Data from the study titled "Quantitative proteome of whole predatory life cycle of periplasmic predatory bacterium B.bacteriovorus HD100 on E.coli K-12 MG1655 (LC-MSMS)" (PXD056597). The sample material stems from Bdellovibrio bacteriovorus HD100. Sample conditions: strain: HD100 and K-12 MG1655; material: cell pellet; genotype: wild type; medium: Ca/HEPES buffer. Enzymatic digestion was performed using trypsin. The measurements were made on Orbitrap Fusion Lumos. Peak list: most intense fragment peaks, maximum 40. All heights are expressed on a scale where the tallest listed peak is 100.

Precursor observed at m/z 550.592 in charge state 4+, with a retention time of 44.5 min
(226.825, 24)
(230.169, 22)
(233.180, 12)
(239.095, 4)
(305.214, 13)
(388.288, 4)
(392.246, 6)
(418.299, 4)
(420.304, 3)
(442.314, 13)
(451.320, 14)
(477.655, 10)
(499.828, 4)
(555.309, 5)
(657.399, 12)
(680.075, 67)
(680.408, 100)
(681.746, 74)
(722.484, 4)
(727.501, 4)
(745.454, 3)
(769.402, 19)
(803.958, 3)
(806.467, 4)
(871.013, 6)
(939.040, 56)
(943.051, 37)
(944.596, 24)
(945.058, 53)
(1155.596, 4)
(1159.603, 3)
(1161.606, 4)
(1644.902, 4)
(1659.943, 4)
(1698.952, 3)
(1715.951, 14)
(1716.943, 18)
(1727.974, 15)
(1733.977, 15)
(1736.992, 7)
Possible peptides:
* (+304.21)-SYVDK(+304.21)DK(+304.21)K(+304.21) (prob. 90%)
Modifications: a TMTpro tag on the N-terminus, a TMTpro tag on K5, a TMTpro tag on K7 and a TMTpro tag on K8
Matched intensity: 12%
Source protein: General secretory pathway protein K (Bd1587, Q6MMN9)
Protein positions: 350-357
Taxon: Bdellovibrio bacteriovorus
Precursor neutral mass: 2198.339 Da
Fragment ions: 451.320 -> y1, 442.314 -> y2++, 499.828 -> y3++, 477.655 -> y4+++, 392.246 -> b1, 555.309 -> b2, 769.402 -> b4, 305.214 -> intact tag